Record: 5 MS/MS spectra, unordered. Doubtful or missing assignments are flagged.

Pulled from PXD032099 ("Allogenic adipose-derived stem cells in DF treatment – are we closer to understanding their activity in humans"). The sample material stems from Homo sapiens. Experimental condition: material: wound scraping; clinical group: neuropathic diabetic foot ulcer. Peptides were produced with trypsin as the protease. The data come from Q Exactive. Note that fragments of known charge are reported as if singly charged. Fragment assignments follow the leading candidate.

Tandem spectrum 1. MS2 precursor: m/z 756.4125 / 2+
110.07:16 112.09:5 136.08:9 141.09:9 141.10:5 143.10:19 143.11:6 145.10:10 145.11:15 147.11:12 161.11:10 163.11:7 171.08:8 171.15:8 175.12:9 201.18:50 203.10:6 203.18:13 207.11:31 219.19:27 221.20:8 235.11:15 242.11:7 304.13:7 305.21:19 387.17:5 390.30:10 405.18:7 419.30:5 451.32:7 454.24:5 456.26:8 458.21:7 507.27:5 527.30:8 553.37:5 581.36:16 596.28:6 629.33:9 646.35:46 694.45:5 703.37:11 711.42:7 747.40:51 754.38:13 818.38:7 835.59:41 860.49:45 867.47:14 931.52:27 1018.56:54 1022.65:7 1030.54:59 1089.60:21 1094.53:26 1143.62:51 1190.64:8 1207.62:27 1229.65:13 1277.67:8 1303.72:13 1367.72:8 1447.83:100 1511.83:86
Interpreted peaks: 203.10 [y2], 456.26 [y4], 527.30 [y5], 818.38 [y8], 1094.53 [y10], 581.36 [b2], 694.45 [b3], 754.38 [y8-CH4SO], 867.47 [y9-CH4SO], 1030.54 [y10-CH4SO], 390.30 [a1], 553.37 [a2], 747.40 [p-H2O++], 1511.83 [p], 112.09 [R-NH3 immonium], 136.08 [Y immonium], 305.21 [intact tag]
Ranking:
1) (itraq8)-IYISGM(ox)APRPS [50%]

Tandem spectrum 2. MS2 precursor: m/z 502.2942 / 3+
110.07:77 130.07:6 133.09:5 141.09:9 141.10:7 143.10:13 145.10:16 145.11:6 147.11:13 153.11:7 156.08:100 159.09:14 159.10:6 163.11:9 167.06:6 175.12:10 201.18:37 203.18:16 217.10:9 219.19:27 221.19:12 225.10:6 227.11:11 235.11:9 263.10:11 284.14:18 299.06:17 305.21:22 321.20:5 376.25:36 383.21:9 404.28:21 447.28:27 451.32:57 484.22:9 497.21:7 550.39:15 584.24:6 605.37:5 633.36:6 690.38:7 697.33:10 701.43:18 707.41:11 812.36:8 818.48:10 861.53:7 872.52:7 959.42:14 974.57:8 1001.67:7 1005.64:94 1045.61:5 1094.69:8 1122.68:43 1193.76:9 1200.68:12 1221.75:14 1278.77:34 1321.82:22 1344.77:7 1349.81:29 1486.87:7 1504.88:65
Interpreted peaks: 156.08 [y1], 227.11 [y2], 284.14 [y3], 383.21 [y4], 872.52 [y6], 376.25 [b1], 447.28 [b2], 633.36 [b3], 690.38 [b4], 1122.68 [b5], 1221.75 [b6], 1278.77 [b7], 1349.81 [b8], 605.37 [a3], 1094.69 [a5], 1193.76 [a6], 1321.82 [a8], 1504.88 [p], 110.07 [H immonium], 159.09 [W immonium], 305.21 [intact tag]
Ranking:
1) (itraq8)-AAWGK(itraq8)VGAH [99%]
Bond coverage: 8 of 8; Protein match: Hemoglobin subunit alpha (HBA1, P69905); Residues whose order the peaks leave open: none

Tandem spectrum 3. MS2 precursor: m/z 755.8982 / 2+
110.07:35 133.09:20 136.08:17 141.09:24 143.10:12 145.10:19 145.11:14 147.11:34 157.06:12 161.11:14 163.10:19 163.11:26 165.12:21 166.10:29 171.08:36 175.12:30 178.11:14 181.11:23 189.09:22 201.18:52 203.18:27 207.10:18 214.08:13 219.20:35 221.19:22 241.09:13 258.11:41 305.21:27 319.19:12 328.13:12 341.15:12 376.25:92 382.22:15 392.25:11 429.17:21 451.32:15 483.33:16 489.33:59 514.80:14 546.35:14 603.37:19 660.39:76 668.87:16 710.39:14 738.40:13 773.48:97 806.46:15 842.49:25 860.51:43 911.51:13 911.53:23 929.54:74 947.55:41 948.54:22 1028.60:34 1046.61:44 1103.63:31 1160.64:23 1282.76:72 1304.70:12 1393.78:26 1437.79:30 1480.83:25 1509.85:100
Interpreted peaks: 207.10 [y2], 376.25 [b1], 489.33 [b2], 546.35 [b3], 603.37 [b4], 660.39 [b5], 773.48 [b6], 860.51 [b7], 947.55 [b8], 1046.61 [b9], 1103.63 [b10], 1160.64 [b11], 1304.70 [b13], 189.09 [y2-H2O], 842.49 [b7-H2O], 929.54 [b8-H2O], 1028.60 [b9-H2O], 305.21 [intact tag]
Ranking:
1) (itraq8)-AIGGGLSSVGGGSST [99%]
Bond coverage: 12 of 14; Residues whose order the peaks leave open: G12-S13, S14-T15

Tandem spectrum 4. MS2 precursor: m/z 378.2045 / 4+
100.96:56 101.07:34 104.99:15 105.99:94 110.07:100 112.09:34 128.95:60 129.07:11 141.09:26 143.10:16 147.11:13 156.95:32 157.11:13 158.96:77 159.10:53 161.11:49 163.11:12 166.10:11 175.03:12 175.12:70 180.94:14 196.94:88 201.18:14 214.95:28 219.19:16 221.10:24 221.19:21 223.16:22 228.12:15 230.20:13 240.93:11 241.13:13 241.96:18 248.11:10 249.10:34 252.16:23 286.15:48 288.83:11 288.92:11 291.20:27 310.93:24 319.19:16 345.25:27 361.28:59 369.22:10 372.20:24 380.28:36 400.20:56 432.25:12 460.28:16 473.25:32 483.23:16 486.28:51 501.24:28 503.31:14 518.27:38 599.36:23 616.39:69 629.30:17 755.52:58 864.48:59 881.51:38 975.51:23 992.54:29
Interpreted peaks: 175.12 [y1], 503.31 [y4], 252.16 [y4++], 616.39 [y5], 881.51 [y7], 286.15 [b2], 400.20 [b3], 501.24 [b4], 629.30 [b5], 157.11 [y1-H2O], 486.28 [y4-NH3], 599.36 [y5-NH3], 864.48 [y7-NH3], 432.25 [y7-H2O++], 992.54 [y8-NH3], 483.23 [b4-H2O], 372.20 [a3], 473.25 [a4], 101.07 [Q immonium], 110.07 [H immonium], 112.09 [R-NH3 immonium]
Ranking:
1) RENTQQHITARR [99%]
Bond coverage: 7 of 11; Protein match: Cathepsin G (CTSG, P08311); Residues whose order the peaks leave open: R1-E2, Q6-H7, T9-R11

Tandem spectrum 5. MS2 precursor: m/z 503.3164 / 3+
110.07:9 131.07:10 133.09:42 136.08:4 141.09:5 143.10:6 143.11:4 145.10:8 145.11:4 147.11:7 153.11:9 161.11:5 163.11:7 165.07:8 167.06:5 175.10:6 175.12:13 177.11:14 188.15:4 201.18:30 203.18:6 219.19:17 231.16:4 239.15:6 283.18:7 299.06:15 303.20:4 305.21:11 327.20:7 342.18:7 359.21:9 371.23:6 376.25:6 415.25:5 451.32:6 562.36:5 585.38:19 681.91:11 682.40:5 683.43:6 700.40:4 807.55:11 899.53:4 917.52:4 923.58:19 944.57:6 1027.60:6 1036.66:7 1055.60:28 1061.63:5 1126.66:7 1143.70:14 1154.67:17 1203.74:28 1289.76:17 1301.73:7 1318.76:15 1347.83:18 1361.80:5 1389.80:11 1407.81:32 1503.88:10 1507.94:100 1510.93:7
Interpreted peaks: 175.12 [y1], 359.21 [y3], 585.38 [y5], 700.40 [y6], 376.25 [b1], 923.58 [b3], 1036.66 [b4], 342.18 [y3-NH3], 1507.94 [p], 305.21 [intact tag]
Ranking:
1) (itraq8)-AK(itraq8)DLLPSR [90%]
Bond coverage: 6 of 7; Protein match: Fibrinogen alpha chain (FGA, P02671); Residues whose order the peaks leave open: P6-S7